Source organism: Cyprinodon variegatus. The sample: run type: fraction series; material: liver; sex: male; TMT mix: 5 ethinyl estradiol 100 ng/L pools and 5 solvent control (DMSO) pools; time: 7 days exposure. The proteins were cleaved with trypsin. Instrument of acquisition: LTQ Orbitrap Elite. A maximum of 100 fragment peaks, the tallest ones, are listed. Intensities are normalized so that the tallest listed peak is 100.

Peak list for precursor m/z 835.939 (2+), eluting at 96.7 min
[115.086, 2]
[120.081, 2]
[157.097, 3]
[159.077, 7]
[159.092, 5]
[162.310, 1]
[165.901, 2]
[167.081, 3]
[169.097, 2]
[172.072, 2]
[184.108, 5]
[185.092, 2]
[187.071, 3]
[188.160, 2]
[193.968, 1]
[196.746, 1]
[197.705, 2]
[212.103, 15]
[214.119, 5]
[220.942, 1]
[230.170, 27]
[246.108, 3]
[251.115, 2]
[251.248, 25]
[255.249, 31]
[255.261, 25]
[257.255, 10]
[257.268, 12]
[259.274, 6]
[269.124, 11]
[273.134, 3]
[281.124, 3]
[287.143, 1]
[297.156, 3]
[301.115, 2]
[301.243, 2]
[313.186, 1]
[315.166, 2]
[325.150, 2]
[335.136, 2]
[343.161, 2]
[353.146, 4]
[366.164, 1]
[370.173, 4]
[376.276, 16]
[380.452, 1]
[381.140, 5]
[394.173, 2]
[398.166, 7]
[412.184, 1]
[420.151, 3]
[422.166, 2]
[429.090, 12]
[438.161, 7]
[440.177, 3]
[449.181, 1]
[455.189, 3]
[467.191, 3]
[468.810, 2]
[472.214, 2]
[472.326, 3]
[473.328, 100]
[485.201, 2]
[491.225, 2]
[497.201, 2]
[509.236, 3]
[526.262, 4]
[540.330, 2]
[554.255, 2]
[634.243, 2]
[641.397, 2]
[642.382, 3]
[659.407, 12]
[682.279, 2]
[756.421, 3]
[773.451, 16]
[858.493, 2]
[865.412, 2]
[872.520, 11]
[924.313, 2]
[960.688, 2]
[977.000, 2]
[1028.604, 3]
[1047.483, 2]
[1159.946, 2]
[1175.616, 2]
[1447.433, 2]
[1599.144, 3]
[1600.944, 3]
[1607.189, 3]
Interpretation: TGSPNGEGVVNWPK(tmt)
Assignment confidence: very strong, 99%
Modifications: a TMT 6/10/11-plex tag on K14
Elemental formula: C71[13C]4H116N19[15N]O23
Monoisotopic mass: 1669.8627 Da
Intensity explained: 48%
Backbone bonds with an ion: 9 of 13
Precursor neutral mass: 1669.863 Da
Order taken from the database: T1-G2, N5-E7, G8-V9
Fragment annotation: 159.077 is b2 | 159.092 is imm(W) | 230.170 is whole tag | 246.108 is b3 | 269.124 is int PNG | 301.115 is int NGE | 313.186 is int VVN | 315.166 is a4 | 325.150 is b4-H2O | 343.161 is b4 | 376.276 is y1 | 398.166 is int PNGE | 440.177 is b5-NH3 | 455.189 is int PNGEG | 473.328 is y2 | 497.201 is b6-NH3 | 554.255 is int PNGEGV | 641.397 is y3-H2O | 642.382 is y3-NH3 | 659.407 is y3 | 682.279 is b8-H2O | 756.421 is y4-NH3 | 773.451 is y4 | 872.520 is y5 | 1028.604 is y7